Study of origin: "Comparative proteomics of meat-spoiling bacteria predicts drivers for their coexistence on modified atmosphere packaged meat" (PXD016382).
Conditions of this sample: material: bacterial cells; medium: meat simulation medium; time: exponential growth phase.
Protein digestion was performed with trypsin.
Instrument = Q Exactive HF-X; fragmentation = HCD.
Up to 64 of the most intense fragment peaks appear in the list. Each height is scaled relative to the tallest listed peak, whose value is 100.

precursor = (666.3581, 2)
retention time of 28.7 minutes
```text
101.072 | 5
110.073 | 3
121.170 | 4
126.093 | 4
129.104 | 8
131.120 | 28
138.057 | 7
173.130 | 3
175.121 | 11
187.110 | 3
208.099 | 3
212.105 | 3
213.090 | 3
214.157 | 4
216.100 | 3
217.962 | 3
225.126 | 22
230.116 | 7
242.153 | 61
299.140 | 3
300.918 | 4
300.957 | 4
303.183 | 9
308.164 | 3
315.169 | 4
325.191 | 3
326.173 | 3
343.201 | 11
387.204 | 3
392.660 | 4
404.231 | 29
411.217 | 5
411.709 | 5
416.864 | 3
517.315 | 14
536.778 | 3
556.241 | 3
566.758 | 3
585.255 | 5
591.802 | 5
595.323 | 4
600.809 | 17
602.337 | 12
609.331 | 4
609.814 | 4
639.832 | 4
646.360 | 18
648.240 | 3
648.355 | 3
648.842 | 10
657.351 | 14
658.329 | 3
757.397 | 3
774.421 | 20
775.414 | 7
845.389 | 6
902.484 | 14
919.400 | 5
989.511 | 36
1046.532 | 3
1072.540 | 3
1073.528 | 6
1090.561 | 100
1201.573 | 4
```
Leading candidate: IQTSQQEITQR
Est. probability: 99%
Elemental formula: C54H94N18O21
Cleavages seen: 10 of 10
Residues whose order the peaks leave open: none
Interpreted peaks: 175.121 = y1, 303.183 = y2, 404.231 = y3, 517.315 = y4, 646.360 = y5, 774.421 = y6, 902.484 = y7, 989.511 = y8, 1090.561 = y9, 609.814 = y10²⁺, 242.153 = b2, 343.201 = b3, 387.204 = y3-NH3, 315.169 = y5-NH3²⁺, 757.397 = y6-NH3, 1072.540 = y9-H2O, 1073.528 = y9-NH3, 536.778 = y9-H2O²⁺, 600.809 = y10-H2O²⁺, 225.126 = b2-NH3, 325.191 = b3-H2O, 326.173 = b3-NH3, 214.157 = a2, 657.351 = prec-H2O²⁺, 212.105 = int(QT-H2O), 216.100 = int(SQ), 230.116 = int(QT), 101.072 = immonium Q